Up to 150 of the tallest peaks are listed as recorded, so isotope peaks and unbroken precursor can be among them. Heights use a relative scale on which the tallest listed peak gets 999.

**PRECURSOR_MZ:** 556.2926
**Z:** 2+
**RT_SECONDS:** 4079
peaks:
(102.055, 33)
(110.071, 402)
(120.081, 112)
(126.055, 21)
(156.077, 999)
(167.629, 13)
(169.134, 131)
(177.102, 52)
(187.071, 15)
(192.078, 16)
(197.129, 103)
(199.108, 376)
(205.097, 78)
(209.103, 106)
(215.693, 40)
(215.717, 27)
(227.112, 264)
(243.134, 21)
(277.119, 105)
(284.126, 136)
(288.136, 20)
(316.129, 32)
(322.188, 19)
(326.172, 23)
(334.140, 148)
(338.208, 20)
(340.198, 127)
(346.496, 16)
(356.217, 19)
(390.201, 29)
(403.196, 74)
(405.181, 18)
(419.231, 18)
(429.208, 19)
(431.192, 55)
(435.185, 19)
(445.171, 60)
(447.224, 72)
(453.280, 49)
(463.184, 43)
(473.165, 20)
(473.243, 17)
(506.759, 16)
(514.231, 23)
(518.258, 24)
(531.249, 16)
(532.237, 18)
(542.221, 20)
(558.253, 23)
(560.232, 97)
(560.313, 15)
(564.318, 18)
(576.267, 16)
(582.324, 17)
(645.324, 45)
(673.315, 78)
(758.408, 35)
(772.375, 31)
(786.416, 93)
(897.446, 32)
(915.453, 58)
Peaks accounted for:
y1 +H	156.077
y2 +A	227.112
y3 +L	340.198
y4 +I	453.280
y5 +E	582.324
y7 +GF	786.416
y8 +E	915.453
y9(2+) +P	506.759
b2 +VP	197.129
b3 +E	326.172
b7	772.375
y2-H2O	209.103
y3-H2O	322.188
y5-H2O	564.318
y8-H2O	897.446
a2	169.134
int GF-CO	177.102
int EG	187.071
int GF	205.097
int EI	243.134
int FE	277.119
int PEG	284.126
int EGF-H2O	316.129
int EGF	334.140
int EIL-H2O	338.208
int EIL	356.217
int FEI	390.201
int PEGF	431.192
int GFEI	447.224
int EGFE	463.184
int PEGFE	560.232
int PEGFEI	673.315
Imm-E	102.055
Imm-H	110.071
Imm-F	120.081
Sequence: VPEGFEILAH
Probability correct: 99%
Intensity explained: 78%
Cleavages seen: 8 of 9
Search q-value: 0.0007
Organism: Methanocaldococcus jannaschii
Order taken from the database: G4-F5

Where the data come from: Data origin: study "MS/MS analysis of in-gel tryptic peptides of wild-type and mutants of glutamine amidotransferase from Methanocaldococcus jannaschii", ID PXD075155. The analysed material came from Methanocaldococcus jannaschii. Conditions of this sample: material: purified recombinant glutamine amidotransferase, in-gel tryptic peptides; genotype: D110N substitution. Protein digestion was performed with trypsin. The measurements were made on Q Exactive HF.